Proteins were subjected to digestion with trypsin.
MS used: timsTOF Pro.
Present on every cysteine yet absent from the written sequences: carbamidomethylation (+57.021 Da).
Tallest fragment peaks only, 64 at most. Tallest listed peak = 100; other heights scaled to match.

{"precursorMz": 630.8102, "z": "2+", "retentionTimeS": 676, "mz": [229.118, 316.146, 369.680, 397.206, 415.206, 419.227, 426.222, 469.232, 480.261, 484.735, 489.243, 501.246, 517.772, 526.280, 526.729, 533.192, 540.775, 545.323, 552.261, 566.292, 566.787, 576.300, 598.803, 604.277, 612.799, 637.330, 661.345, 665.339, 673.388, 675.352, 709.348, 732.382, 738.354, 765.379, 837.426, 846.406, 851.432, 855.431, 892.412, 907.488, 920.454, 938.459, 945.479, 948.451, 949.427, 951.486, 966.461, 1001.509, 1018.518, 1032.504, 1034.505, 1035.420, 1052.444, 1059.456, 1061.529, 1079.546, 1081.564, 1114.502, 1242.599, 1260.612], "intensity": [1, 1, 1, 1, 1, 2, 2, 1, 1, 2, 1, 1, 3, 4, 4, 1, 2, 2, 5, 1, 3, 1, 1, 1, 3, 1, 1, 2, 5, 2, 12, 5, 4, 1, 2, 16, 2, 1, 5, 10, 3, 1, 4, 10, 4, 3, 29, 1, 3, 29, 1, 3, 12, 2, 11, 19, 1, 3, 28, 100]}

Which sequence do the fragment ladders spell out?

The neutral mass of the precursor (m/z 630.8102, 2+) is 1259.606 Da.

y series, read from the C-terminus, starting from water plus a proton (19.018):
y ion 709.348: +690.330 = unidentified residues
y ion 846.406: +137.058 = H
y ion 945.479: +99.073 = V
y ion 1032.504: +87.025 = S
Intact peptide (MH+) less the final y ion: 228.11 = tentatively D + L/I, or E + V, or M + P, order unknown

b series (read from the N-terminus; start 1.007, a proton):
b2 229.118: +228.111 = tentatively D + L/I, or E + V, or M + P, order unknown
b3 316.146: +87.028 = S
b ion 837.426: +521.280 = unidentified residues
b ion 966.461: +129.035 = E
b ion 1079.546: +113.085 = L/I
What is left from the last b ion to MH+ less water: 163.06 = Y

b 837.426 plus y 709.348 differs from the neutral mass plus two protons by 285.15 = tentatively E + R, or V + W, order unknown

Together the steps give {228.111}SVH{285.15}ELY, with each open stretch written as its mass. Leu and Ile weigh the same, so both are written L.

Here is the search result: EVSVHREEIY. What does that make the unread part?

Gap 228.111 -> EV (228.111)
Gap 285.15 -> RE (285.144)
Its calculated mass is 1259.615 Da, and the precursor gives 1259.606.

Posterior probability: 99%
Ion assignments: 1260.612 = parent | 1032.504 = y8 | 966.461 = b8 | 1079.546 = b9 | 846.406 = y6 | 709.348 = y5 | 1061.529 = b9-H2O | 948.451 = b8-H2O | 949.427 = b8-NH3 | 945.479 = y7 | 837.426 = b7 | 397.206 = b4-H2O | 566.292 = y9++ | 229.118 = b2 | 316.146 = b3